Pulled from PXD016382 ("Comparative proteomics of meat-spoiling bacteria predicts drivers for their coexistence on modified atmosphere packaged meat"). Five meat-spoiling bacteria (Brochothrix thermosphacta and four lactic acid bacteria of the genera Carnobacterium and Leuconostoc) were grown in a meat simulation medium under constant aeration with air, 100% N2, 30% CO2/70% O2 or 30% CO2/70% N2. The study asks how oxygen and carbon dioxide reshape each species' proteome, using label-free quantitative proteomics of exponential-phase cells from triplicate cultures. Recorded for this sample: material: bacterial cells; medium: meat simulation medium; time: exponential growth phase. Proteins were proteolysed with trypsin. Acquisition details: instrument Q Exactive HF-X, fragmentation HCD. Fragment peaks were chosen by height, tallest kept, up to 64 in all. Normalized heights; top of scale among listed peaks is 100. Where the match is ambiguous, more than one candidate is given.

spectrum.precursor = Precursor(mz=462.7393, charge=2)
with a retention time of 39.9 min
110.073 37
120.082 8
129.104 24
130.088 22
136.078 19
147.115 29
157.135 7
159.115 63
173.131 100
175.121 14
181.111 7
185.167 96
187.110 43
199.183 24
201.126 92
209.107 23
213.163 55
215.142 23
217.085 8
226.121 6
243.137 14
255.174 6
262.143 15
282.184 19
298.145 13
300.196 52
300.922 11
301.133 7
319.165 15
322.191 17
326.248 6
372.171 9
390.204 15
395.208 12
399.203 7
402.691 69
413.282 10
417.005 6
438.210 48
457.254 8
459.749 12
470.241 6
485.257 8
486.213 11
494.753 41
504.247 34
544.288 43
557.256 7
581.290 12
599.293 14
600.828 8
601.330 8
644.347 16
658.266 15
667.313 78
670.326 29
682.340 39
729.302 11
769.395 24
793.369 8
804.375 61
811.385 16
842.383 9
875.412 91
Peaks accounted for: 175.121 [y1], 395.208 [y3], 581.290 [y4], 682.340 [y5], 811.385 [y6], 243.137 [b2], 793.369 [y6-18], 215.142 [a2], 136.078 [imm Y]
Candidates:
#1 IETWGYR | 90%
Modified residues: none; Elemental formula: C43H61N11O12; Calculated monoisotopic mass: 923.4501 Da; Mass error: +15.1 ppm; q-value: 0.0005; Precursor neutral mass: 923.464 Da; Stretches of unproven order: G5-Y6